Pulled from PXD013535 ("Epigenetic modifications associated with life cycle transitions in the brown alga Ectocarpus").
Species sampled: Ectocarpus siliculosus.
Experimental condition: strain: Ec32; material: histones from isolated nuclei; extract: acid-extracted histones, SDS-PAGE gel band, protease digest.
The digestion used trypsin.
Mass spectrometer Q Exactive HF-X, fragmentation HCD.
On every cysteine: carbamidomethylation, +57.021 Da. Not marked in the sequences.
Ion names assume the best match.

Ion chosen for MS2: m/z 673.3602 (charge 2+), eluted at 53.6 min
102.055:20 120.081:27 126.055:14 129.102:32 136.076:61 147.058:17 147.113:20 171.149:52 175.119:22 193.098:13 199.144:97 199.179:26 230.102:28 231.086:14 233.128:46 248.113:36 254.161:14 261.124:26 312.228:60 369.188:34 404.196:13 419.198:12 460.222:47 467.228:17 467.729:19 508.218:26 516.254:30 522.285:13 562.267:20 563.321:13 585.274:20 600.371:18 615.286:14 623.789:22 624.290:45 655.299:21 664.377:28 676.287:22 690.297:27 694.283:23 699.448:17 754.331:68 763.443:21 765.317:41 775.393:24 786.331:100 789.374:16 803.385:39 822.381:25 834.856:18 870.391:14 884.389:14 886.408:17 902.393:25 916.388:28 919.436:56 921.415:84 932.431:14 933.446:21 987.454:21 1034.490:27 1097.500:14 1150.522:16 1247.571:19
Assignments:
199.14,b2
921.42,y10
312.23,b3
171.15,a2
765.32,y8
129.10,y1-H2O
1034.49,y11
508.22,y5
694.28,y7
147.11,y1
Suggested sequence: VVLIGVAADSGCGK
Estimated probability: 0.99
PTMs: only the fixed ones; Formula: C57H100N16O19S; Mass error: -1.0 ppm; Explained intensity: 25%; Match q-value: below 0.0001; Protein match: Phosphoribulokinase (PRK, D8LBI0); Position in protein: 83-96; Taxon: Ectocarpus siliculosus; Residues the ladder does not order: G5-V6, A8-D9, S10-G13